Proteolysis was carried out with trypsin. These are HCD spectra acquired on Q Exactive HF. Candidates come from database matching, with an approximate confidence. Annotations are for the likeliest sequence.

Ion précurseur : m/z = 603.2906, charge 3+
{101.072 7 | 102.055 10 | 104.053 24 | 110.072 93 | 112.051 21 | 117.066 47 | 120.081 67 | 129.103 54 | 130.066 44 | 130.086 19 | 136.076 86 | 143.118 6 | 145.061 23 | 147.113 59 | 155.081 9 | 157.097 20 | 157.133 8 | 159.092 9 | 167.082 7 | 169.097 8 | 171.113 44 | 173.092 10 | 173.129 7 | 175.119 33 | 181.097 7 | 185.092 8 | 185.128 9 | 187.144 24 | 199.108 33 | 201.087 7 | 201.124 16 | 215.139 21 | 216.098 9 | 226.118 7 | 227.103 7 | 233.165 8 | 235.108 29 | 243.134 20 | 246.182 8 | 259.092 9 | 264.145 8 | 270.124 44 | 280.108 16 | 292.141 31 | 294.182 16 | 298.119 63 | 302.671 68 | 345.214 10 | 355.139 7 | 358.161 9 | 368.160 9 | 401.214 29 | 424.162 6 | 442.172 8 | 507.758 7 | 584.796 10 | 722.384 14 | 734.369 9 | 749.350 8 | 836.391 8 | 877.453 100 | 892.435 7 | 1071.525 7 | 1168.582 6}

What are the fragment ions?
y1	175.119
y3	401.214
y7	877.453
y8^2+	507.758
y9	1071.525
y10	1168.582
y10^2+	584.796
b2	298.119
b3	355.139
b4	442.172
b2-H2O	280.108
b4-H2O	424.162
a2	270.124
int(PGH)	292.141
imm Q	101.072
imm E	102.055
imm H	110.072
imm W	159.092

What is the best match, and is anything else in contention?
#1 [-17.0265]-QWGSPTPGHPELHPER [firm]

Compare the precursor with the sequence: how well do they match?
Using the theoretical m/z of 603.2885, one obtains an error of +3.4 ppm.

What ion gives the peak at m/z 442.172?
m/z 442.172 corresponds to b4, i.e. the first 4 residues (QWGS), charge 1+.

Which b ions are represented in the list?
b2, b3 and b4.